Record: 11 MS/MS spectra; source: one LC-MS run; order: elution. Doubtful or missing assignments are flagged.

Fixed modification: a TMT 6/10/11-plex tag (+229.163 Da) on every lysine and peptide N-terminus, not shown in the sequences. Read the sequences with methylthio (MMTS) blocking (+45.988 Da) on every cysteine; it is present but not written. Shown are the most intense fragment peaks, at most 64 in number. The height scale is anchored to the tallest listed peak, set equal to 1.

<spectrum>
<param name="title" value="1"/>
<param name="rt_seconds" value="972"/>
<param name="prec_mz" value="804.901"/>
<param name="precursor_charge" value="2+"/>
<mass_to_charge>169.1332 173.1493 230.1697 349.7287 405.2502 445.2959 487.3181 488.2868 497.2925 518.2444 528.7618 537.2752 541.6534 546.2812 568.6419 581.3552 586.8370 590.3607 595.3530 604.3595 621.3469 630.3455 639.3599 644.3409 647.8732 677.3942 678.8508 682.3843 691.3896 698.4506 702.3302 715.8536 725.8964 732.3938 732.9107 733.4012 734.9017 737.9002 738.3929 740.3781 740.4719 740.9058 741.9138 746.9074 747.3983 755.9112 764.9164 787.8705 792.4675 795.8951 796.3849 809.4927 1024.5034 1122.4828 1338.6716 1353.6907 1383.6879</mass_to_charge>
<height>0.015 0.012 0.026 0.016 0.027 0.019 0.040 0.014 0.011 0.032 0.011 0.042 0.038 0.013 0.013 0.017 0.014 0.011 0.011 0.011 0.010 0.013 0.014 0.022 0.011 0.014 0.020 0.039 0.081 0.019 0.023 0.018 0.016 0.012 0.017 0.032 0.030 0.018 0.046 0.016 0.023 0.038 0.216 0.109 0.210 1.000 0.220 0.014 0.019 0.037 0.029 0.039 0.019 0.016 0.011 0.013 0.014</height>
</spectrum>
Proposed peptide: TRPRS[Phospho]PSPVSSE
Conf.: very high, 99%
Other candidates: n/a
Modifications: phosphorylation on S5
Chemical formula: C61[13C]4H111N19[15N]O25P
Species: Mus musculus
Peak annotations: cleaved tag = 230.1697 | b2 = 487.3181 | b7-H3PO4 2+ = 497.2925 | y5 = 518.2444 | b7-H2O 2+ = 537.2752 | b7 2+ = 546.2812 | b9-H3PO4 2+ = 595.3530 | b9 2+ = 644.3409 | b10-H2O 2+ = 678.8508 | b11-H3PO4 2+ = 682.3843 | y7 = 702.3302 | b4 = 740.4719 | p-H3PO4 2+ = 755.9112 | p-H2O 2+ = 795.8951 | p-NH3 2+ = 796.3849 | b5-H3PO4 = 809.4927 | y10-H3PO4 = 1024.5034 | y10 = 1122.4828

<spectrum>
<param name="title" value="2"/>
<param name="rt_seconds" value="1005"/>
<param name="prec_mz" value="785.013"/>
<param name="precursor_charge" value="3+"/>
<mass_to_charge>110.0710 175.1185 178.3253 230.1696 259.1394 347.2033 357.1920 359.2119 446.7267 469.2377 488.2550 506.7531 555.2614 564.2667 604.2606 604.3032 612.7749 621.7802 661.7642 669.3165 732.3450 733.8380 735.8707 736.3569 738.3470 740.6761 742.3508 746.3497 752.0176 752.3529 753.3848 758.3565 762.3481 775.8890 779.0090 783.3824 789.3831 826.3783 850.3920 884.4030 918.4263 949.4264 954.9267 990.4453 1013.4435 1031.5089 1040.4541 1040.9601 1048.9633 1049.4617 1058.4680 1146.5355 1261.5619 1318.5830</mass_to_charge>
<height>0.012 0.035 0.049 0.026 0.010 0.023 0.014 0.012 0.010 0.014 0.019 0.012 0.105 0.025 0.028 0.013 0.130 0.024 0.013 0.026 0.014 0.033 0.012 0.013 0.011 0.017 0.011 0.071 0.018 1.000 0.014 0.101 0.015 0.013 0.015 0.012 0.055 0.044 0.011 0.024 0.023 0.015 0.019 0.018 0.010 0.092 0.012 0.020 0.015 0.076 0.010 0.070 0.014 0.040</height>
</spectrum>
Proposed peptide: EESRS[Phospho]HGDN[Deamidated]LEGQQEATR
Conf.: high, 90%
Other candidates: n/a
Modifications: phosphorylation on S5 and deamidation on N9
Chemical formula: C87[13C]4H147N29[15N]O41P
Species: Mus musculus
Peak annotations: immonium H = 110.0710 | y1 = 175.1185 | cleaved tag = 230.1696 | y2-NH3 = 259.1394 | y3 = 347.2033 | b4-H2O 2+ = 357.1920 | b1 = 359.2119 | b6-H3PO4 2+ = 469.2377 | b2 = 488.2550 | b8-H3PO4 2+ = 555.2614 | y5 = 604.3032 | b9-H3PO4 2+ = 612.7749 | b9 2+ = 661.7642 | b10-H3PO4 2+ = 669.3165 | b11-H3PO4 2+ = 733.8380 | p-H3PO4 3+ = 752.3529 | b12-H3PO4 2+ = 762.3481 | p-H2O 3+ = 779.0090 | y7 = 789.3831 | b13-H3PO4 2+ = 826.3783 | y16-H3PO4 2+ = 884.4030 | y8 = 918.4263 | b15-H3PO4 2+ = 954.9267 | b16-H3PO4 2+ = 990.4453 | y9 = 1031.5089 | b17-H3PO4 2+ = 1040.9601 | y10 = 1146.5355 | y11 = 1261.5619 | y12 = 1318.5830

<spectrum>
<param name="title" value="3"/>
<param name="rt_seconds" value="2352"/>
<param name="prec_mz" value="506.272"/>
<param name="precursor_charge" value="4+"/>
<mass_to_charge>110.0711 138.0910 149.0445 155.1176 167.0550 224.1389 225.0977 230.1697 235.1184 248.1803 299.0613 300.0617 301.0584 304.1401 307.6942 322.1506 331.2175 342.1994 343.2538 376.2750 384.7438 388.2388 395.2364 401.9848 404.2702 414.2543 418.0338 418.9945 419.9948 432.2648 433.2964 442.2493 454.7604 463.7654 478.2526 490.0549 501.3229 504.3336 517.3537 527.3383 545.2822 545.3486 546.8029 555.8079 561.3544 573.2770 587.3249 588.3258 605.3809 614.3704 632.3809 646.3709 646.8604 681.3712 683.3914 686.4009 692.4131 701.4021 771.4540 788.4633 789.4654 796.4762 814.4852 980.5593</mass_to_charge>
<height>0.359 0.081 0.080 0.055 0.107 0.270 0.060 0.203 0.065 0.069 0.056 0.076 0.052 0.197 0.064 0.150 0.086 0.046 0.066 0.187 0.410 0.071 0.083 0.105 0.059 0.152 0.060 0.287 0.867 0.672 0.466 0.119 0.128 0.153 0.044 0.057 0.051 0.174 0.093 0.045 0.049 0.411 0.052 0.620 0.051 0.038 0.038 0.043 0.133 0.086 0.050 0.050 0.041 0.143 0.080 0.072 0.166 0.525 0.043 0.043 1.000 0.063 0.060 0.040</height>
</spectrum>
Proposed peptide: TTLSS[Phospho]IPSHPSTAGK
Conf.: high, 90%
Other candidates: TTLSSIPS[Phospho]HPSTAGK [very low, 5%]
Modifications: phosphorylation on S5
Chemical formula: C79[13C]8H147N20[15N]2O30P
Peak annotations under the best match: immonium H = 110.0711 | int. SH = 225.0977 | cleaved tag = 230.1697 | int. HP = 235.1184 | int. PSH-H2O = 304.1401 | int. PSH = 322.1506 | b1 = 331.2175 | y1 = 376.2750 | y6 2+ = 395.2364 | a2 = 404.2702 | b2-H2O = 414.2543 | b2 = 432.2648 | y2 = 433.2964 | y7-H2O 2+ = 454.7604 | y7 2+ = 463.7654 | y3 = 504.3336 | a3 = 517.3537 | b3-H2O = 527.3383 | b3 = 545.3486 | y9-H2O 2+ = 546.8029 | y9 2+ = 555.8079 | y4 = 605.3809 | b4-H2O = 614.3704 | b4 = 632.3809 | y11-H3PO4 2+ = 646.8604 | y5 = 692.4131 | b5-H3PO4 = 701.4021 | y6-H2O = 771.4540 | y6 = 789.4654 | b6-H3PO4 = 814.4852

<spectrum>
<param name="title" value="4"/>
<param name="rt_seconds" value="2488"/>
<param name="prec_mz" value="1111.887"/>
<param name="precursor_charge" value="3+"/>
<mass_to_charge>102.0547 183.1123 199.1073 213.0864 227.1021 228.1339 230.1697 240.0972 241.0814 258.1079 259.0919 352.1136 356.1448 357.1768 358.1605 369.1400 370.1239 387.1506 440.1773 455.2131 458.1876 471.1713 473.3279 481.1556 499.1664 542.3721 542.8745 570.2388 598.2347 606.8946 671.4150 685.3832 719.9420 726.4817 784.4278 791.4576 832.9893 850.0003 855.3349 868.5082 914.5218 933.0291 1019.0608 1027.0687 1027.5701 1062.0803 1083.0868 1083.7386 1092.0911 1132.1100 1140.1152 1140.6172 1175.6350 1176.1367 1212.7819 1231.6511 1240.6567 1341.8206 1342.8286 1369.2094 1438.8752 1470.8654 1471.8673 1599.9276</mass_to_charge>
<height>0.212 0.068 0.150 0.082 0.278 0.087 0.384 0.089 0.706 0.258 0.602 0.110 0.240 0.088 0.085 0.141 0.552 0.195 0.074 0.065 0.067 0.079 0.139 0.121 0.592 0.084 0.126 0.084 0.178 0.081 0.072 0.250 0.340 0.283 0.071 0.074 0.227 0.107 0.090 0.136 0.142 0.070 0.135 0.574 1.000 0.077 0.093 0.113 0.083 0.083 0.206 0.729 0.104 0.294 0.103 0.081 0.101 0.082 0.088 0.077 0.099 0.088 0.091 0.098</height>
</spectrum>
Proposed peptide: SDEETEQVEEEAQEEEEKPRPK as its M+1 isotope
Conf.: moderate, 70%
Other candidates: SDEETEQVEEEAQ[Deamidated]EEEEKPRPK [very low, 10%]; SDEETEQ[Deamidated]VEEEAQEEEEKPRPK [very low, 10%]
Species: Mus musculus
Peak annotations under the best match: immonium E = 102.0547 | cleaved tag = 230.1697 | y2 = 473.3279 | y5 2+ = 542.3721 | y5 2+ isotope = 542.8745 | y6 2+ = 606.8946 | y7 2+ = 671.4150 | y4 = 726.4817 | y9-H2O 2+ = 791.4576 | y5 = 1083.7386 | y6 = 1212.7819 | y7 = 1341.8206 | y7 isotope = 1342.8286 | y8 = 1470.8654 | y8 isotope = 1471.8673

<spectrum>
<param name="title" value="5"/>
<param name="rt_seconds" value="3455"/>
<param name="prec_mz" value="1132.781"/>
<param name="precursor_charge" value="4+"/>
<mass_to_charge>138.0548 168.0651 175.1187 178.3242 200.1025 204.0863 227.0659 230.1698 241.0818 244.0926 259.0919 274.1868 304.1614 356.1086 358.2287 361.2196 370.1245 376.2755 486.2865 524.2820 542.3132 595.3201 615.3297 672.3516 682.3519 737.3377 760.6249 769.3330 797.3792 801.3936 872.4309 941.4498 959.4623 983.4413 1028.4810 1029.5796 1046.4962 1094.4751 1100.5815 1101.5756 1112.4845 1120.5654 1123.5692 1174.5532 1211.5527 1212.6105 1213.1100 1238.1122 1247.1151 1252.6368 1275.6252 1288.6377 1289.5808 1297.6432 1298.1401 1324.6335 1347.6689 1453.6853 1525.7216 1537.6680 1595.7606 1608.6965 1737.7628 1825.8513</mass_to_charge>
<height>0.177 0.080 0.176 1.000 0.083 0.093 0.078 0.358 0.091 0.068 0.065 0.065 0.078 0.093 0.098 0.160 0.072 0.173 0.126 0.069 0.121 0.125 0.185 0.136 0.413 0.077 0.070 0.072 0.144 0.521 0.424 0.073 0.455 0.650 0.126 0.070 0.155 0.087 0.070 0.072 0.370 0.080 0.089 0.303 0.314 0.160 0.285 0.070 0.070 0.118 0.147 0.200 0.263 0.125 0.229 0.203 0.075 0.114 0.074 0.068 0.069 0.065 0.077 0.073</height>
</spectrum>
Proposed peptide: QQEGEASSQDM[Oxidation]TAQVTS[Phospho]PSGKTEAAEIVEGEDSAYSVR as its M+1 isotope
Conf.: high, 95%
Other candidates: n/a
Modifications: oxidation on M11 and phosphorylation on S17
Chemical formula: C177[13C]8H299N48[15N]2O77PS
Species: Mus musculus
Peak annotations: y1 = 175.1187 | int. AQ = 200.1025 | cleaved tag = 230.1698 | int. QD = 244.0926 | y2 = 274.1868 | b1 = 358.2287 | y3 = 361.2196 | b2 = 486.2865 | y4 = 524.2820 | y5 = 595.3201 | b3 = 615.3297 | b4 = 672.3516 | y6 = 682.3519 | y7 = 797.3792 | b5 = 801.3936 | b6 = 872.4309 | b7-H2O = 941.4498 | b7 = 959.4623 | y9 = 983.4413 | b8-H2O = 1028.4810 | b8 = 1046.4962 | y10-H2O = 1094.4751 | y10 = 1112.4845 | y19 2+ = 1120.5654 | b9 = 1174.5532 | y11 = 1211.5527 | y21 2+ = 1212.6105 | y21 2+ isotope = 1213.1100 | y22-H3PO4 2+ = 1247.1151 | b10 = 1289.5808 | y23-H3PO4 2+ = 1297.6432 | y23-H3PO4 2+ isotope = 1298.1401 | y12 = 1324.6335 | y13 = 1453.6853 | b12 = 1537.6680 | y15 = 1595.7606 | b13 = 1608.6965 | y17 = 1825.8513

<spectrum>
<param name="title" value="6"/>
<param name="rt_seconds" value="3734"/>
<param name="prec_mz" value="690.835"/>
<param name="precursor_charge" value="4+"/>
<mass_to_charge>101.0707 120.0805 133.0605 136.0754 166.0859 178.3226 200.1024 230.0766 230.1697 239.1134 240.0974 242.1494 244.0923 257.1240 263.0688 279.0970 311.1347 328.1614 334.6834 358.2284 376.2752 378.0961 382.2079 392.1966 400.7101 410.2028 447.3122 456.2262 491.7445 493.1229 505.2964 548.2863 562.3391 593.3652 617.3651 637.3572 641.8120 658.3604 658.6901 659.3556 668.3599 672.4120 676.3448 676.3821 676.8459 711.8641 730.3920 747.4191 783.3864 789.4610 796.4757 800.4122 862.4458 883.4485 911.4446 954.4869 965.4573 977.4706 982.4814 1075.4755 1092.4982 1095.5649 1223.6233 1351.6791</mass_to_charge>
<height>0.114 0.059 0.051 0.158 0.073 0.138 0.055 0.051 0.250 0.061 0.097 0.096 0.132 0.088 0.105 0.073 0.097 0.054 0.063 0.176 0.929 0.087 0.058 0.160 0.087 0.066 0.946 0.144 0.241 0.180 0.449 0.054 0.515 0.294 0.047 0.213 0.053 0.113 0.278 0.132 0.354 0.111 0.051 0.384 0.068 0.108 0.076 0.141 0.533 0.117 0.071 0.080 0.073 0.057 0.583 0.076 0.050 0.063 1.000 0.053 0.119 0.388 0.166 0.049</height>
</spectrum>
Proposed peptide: QFYDQALQQAVM[Oxidation]DDDANN[Deamidated]AK
Conf.: very high, 99%
Other candidates: n/a
Modifications: oxidation on M12 and deamidation on N18
Chemical formula: C112[13C]8H184N28[15N]2O42S
Species: Mus musculus
Peak annotations: immonium Q = 101.0707 | immonium F = 120.0805 | immonium Y = 136.0754 | int. QA = 200.1024 | int. NN[Deamidated] = 230.0766 | cleaved tag = 230.1697 | int. LQ = 242.1494 | int. DQ = 244.0923 | int. QQ = 257.1240 | int. M[Oxidation]D = 263.0688 | int. YD = 279.0970 | int. QQA = 328.1614 | b1 = 358.2284 | y1 = 376.2752 | int. M[Oxidation]DD = 378.0961 | y2 = 447.3122 | int. M[Oxidation]DDD = 493.1229 | b2 = 505.2964 | y3 = 562.3391 | y4-NH3 = 659.3556 | b3 = 668.3599 | y4 = 676.3821 | y5-NH3 = 730.3920 | y5 = 747.4191 | b4 = 783.3864 | y6 = 862.4458 | a5 = 883.4485 | b5 = 911.4446 | a6 = 954.4869 | b6-NH3 = 965.4573 | y7 = 977.4706 | b6 = 982.4814 | y8-NH3 = 1075.4755 | y8 = 1092.4982 | b7 = 1095.5649 | b8 = 1223.6233 | b9 = 1351.6791

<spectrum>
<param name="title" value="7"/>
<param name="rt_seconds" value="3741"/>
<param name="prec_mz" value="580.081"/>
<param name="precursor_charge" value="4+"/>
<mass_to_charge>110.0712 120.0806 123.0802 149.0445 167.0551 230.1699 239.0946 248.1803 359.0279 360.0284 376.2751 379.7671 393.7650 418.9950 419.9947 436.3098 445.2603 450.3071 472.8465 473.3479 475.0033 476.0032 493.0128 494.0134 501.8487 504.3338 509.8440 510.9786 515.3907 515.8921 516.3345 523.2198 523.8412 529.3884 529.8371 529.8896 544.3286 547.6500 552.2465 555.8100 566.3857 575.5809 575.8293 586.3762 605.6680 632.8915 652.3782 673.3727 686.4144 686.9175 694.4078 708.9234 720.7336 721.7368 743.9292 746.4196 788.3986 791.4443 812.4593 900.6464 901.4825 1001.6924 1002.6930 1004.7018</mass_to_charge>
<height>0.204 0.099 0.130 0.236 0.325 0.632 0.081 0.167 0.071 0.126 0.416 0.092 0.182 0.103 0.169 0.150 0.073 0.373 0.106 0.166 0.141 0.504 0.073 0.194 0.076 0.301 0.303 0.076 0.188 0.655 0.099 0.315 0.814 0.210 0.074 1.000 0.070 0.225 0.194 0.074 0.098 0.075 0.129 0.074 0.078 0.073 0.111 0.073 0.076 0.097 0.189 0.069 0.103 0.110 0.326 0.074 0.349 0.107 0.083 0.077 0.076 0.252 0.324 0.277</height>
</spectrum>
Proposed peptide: QSVEDILKDHW[Trp->Kynurenin]QK
Conf.: high, 90%
Other candidates: n/a
Modifications: oxidation to kynurenine on W11
Chemical formula: C95[13C]12H172N23[15N]3O30
Species: Mus musculus
Peak annotations: immonium H = 110.0712 | cleaved tag = 230.1699 | y1 = 376.2751 | b2 = 445.2603 | y2 = 504.3338 | a3 = 516.3345 | b3 = 544.3286 | p-H2O 4+ = 575.5809 | p-NH3 4+ = 575.8293 | int. LKD = 586.3762 | y6 2+ = 652.3782 | b4 = 673.3727 | b8 2+ = 686.4144 | b8 2+ isotope = 686.9175 | y3 = 694.4078 | y7 2+ = 708.9234 | b9 2+ = 743.9292 | b5 = 788.3986 | b10 2+ = 812.4593 | b6 = 901.4825

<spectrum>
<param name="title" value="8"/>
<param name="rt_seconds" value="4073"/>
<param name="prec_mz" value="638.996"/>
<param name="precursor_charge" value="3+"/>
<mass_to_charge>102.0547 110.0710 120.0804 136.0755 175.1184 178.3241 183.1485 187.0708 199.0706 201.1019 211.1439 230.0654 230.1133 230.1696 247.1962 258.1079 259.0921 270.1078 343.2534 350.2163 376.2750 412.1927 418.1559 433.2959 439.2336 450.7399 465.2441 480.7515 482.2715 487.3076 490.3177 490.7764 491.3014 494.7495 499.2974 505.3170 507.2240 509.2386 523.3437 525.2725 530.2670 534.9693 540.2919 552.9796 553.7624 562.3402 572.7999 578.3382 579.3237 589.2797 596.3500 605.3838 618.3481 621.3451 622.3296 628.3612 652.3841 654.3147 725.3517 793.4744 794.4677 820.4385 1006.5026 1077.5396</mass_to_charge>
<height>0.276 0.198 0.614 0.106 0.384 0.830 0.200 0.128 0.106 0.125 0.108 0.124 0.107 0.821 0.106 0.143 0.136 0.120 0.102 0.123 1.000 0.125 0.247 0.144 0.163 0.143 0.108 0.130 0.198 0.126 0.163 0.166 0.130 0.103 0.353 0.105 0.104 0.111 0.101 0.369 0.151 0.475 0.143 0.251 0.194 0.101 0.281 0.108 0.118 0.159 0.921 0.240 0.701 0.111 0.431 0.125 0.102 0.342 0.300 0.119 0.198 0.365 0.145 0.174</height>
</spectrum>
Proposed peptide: unidentified

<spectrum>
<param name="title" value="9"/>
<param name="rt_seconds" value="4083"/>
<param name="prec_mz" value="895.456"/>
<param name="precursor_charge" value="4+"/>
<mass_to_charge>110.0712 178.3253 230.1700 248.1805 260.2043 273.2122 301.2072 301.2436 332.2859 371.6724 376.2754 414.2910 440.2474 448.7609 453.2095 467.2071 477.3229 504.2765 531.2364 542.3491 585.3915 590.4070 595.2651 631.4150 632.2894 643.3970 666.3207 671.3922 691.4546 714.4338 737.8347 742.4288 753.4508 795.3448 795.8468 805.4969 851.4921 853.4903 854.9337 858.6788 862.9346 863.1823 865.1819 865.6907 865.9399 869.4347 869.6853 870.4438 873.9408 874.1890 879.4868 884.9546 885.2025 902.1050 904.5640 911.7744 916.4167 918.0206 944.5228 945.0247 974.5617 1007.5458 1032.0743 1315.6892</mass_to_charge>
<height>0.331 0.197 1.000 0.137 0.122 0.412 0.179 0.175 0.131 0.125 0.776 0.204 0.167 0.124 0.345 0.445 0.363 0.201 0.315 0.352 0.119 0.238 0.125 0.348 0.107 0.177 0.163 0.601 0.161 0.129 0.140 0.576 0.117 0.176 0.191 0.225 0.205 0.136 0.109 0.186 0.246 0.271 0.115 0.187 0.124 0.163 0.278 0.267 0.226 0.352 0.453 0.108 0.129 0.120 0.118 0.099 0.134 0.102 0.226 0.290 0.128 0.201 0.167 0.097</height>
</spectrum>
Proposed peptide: ALQEAHQQT[Phospho]LDDLQAEEDKVN[Deamidated]SLSK
Conf.: very low, 30%
Other candidates: ALQEAHQQT[Phospho]LDDLQAEEDKVNSLSK as its M+1 isotope [very low, 15%]; ALQEAHQQTLDDLQAEEDKVNSLS[Phospho]K as its M+1 isotope [very low, 15%]; ALQEAHQQTLDDLQAEEDKVNS[Phospho]LSK as its M+1 isotope [very low, 10%]; something else [very low, 30%]
Peak annotations under the best match: immonium H = 110.0712 | cleaved tag = 230.1700 | a1 = 273.2122 | b1 = 301.2072 | y1 = 376.2754 | b2 = 414.2910 | b6 2+ = 440.2474 | b7 2+ = 504.2765 | b3 = 542.3491 | a4 = 643.3970 | b4 = 671.3922 | a5 = 714.4338 | b5 = 742.4288 | a6 = 851.4921 | b6 = 879.4868 | b7 = 1007.5458

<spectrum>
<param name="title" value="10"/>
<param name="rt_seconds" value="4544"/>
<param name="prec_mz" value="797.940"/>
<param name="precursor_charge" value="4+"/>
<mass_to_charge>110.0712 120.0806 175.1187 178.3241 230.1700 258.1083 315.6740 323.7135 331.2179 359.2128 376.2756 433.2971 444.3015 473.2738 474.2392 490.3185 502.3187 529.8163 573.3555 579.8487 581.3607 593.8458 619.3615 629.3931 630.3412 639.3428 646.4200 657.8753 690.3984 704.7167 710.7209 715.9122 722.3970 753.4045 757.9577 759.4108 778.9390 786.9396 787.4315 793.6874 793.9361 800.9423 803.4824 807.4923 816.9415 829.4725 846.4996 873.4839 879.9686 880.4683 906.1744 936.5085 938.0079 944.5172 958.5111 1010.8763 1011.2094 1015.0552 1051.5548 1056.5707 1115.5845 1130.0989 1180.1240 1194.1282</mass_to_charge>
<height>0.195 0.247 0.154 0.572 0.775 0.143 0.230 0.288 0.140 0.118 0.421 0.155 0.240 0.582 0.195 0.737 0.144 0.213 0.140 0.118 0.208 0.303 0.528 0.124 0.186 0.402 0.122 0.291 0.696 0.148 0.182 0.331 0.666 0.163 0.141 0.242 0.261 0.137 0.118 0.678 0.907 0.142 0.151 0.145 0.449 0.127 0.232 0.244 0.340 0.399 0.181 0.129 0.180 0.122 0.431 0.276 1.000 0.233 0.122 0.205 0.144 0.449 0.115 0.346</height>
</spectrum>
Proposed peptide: EN[Deamidated]KNLQQEISDLTEQIAEGGKR
Conf.: high, 85%
Other candidates: ENKN[Deamidated]LQQEISDLTEQIAEGGKR [very low, 10%]
Modifications: deamidation on N2
Chemical formula: C127[13C]12H233N34[15N]3O47
Peak annotations under the best match: y1 = 175.1187 | cleaved tag = 230.1700 | int. AEG = 258.1083 | y4 2+ = 323.7135 | a1 = 331.2179 | b1 = 359.2128 | b4 2+ = 473.2738 | b2 = 474.2392 | b5 2+ = 529.8163 | b6 2+ = 593.8458 | y4-NH3 = 629.3931 | y4 = 646.4200 | b7 2+ = 657.8753 | y11 2+ = 715.9122 | b8 2+ = 722.3970 | b9 2+ = 778.9390 | p-NH3 4+ = 793.6874 | p-NH3 4+ isotope = 793.9361 | y13 2+ = 816.9415 | y6-NH3 = 829.4725 | y6 = 846.4996 | y14 2+ = 873.4839 | b11 2+ = 879.9686 | b11 2+ isotope = 880.4683 | b12 2+ = 936.5085 | y15 2+ = 938.0079 | b14 2+ = 1051.5548 | b15 2+ = 1115.5845

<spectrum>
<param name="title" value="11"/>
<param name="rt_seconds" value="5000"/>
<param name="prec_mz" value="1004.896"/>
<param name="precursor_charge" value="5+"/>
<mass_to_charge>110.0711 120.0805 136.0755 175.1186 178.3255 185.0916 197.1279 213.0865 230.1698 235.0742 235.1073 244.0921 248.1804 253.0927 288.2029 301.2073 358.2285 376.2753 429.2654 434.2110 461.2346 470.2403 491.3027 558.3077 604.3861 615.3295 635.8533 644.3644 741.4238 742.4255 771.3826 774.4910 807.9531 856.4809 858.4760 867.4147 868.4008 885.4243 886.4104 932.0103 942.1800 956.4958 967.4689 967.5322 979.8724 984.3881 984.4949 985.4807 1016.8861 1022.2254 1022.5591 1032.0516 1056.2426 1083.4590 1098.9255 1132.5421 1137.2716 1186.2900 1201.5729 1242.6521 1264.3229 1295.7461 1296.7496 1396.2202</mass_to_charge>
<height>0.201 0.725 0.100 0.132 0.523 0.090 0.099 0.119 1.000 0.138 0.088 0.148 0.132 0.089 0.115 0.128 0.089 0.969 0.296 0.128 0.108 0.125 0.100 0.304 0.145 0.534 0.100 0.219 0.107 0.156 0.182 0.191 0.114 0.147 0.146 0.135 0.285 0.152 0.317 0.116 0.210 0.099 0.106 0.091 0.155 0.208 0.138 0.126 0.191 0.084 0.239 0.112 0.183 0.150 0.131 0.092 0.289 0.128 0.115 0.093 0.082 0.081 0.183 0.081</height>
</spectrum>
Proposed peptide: AGAEGS[Phospho]SN[Deamidated]VFSM[Oxidation]FDQTQIQEFKEAFTVIDQNRDGIIDK
Conf.: high, 90%
Other candidates: n/a
Modifications: phosphorylation on S6, deamidation on N8 and oxidation on M12
Chemical formula: C208[13C]12H343N51[15N]3O75PS
Species: Mus musculus
Peak annotations: immonium F = 120.0805 | cleaved tag = 230.1698 | int. SM[Oxidation] = 235.0742 | int. FS = 235.1073 | int. DQ = 244.0921 | b1 = 301.2073 | b2 = 358.2285 | y1 = 376.2753 | b3 = 429.2654 | y2 = 491.3027 | b4 = 558.3077 | y3 = 604.3861 | b5 = 615.3295 | y9-NH3 2+ = 635.8533 | y9 2+ = 644.3644 | b7-H3PO4 = 771.3826 | y5 = 774.4910 | y12 2+ = 807.9531 | y18 3+ = 856.4809 | y13 2+ = 858.4760 | b8-H3PO4 = 886.4104 | y14 2+ = 932.0103 | y20 3+ = 942.1800 | y15 2+ = 967.5322 | y21 3+ = 979.8724 | b8 = 984.3881 | b9-H3PO4 = 985.4807 | y22 3+ = 1022.5591 | y16 2+ = 1032.0516 | y23 3+ = 1056.2426 | b9 = 1083.4590 | y24 3+ = 1098.9255 | b10-H3PO4 = 1132.5421 | y25 3+ = 1137.2716 | y26 3+ = 1186.2900 | y28 3+ = 1264.3229

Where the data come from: Taxon: Mus musculus. Sample conditions: strain: C57BL/6J; material: quadriceps muscle; extract: TiO2 phosphopeptide enrichment (acetyl-lysine flow-through); sex: female; mixed groups: young, aged, aged + Corylin, pooled reference. The protease used was trypsin. The instrument used was Orbitrap Fusion Lumos.